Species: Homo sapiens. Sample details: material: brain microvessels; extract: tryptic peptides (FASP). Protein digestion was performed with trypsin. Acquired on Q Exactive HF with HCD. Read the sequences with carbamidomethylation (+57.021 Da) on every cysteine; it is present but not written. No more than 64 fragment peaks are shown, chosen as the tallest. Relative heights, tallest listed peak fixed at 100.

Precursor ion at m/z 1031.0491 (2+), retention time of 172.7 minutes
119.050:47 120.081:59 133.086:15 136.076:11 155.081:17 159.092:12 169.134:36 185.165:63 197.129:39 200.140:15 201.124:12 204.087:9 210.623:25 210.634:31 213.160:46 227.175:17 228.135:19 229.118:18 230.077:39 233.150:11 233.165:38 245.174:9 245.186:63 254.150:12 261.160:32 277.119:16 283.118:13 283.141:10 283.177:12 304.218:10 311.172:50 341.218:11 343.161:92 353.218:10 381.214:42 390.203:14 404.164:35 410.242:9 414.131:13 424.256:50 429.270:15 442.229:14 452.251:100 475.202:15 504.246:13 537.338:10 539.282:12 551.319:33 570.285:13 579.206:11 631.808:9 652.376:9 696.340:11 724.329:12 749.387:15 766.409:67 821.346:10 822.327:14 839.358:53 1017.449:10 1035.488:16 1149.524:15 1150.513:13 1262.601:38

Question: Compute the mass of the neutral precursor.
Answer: Applying (m/z − 1.00728) × 2 yields 2060.084 Da.

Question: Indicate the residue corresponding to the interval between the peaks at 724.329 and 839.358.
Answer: Difference 115.029, in line with aspartate (D) (residue mass 115.027).

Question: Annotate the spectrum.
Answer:
m/z 120.081: F immonium
m/z 136.076: Y immonium
m/z 227.175: y2-H2O+
m/z 233.165: a2+
m/z 245.186: y2+
m/z 261.160: b2+
m/z 311.172: internal-PVN
m/z 341.218: internal-NLL
m/z 343.161: internal-LND
m/z 390.203: b3+
m/z 424.256: internal-PVNL
m/z 442.229: internal-NDIV
m/z 504.246: b4+
m/z 537.338: internal-PVNLL
m/z 696.340: a6+
m/z 724.329: b6+
m/z 821.346: b7-H2O+
m/z 822.327: b7-NH3+
m/z 839.358: b7+
m/z 1035.488: b9+
m/z 1149.524: b10+
m/z 1262.601: b11+

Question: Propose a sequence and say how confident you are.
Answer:
#1 IFENGYDPVNLLNDIVIL (prob. 0.99)

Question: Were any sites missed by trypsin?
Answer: There are none.